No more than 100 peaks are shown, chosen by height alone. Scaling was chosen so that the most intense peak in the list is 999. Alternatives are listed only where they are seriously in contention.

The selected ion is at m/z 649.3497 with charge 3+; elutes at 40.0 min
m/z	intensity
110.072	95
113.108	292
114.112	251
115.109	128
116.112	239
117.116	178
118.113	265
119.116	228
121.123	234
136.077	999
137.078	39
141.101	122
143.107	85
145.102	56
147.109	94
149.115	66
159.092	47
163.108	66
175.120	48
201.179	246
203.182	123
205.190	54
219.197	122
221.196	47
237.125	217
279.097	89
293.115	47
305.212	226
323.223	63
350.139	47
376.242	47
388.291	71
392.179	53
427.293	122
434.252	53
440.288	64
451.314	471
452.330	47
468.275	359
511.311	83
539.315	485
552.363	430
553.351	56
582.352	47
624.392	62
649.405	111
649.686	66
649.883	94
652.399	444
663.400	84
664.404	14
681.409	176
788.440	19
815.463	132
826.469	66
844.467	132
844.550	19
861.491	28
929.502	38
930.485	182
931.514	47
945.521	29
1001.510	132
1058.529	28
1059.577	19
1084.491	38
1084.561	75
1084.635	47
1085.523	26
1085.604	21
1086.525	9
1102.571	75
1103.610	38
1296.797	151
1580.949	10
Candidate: [+304.2054]-YALYDATYETK[+304.2054] [0.99]
Modified residues: an iTRAQ 8-plex tag on the N-terminus and an iTRAQ 8-plex tag on K11
Chemical formula: C76[13C]14H136N18[15N]2O27
Calculated monoisotopic mass: 1945.0294 Da
Intensity explained: 70%
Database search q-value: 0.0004
Neutral mass: 1945.027 Da
Residues the ladder does not order: none
Fragment assignments:
113.108  reporter
114.112  reporter
115.109  reporter
116.112  reporter
117.116  reporter
118.113  reporter
119.116  reporter
121.123  reporter
136.077  imm Y
137.078  imm Y isotope
279.097  int YD
293.115  int YE
305.212  tag ion
392.179  int LYD
440.288  a1
451.314  y1
468.275  b1
511.311  a2
539.315  b2
552.363  y2
624.392  a3
652.399  b3
663.400  y3-H2O
664.404  y3-H2O isotope
681.409  y3
815.463  b4
826.469  y4-H2O
844.467  y4
930.485  b5
945.521  y5
1001.510  b6
1084.561  b7-H2O
1102.571  b7

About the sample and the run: Organism(s): Homo sapiens. Digestion protease: trypsin. Spectra were acquired on TripleTOF 5600.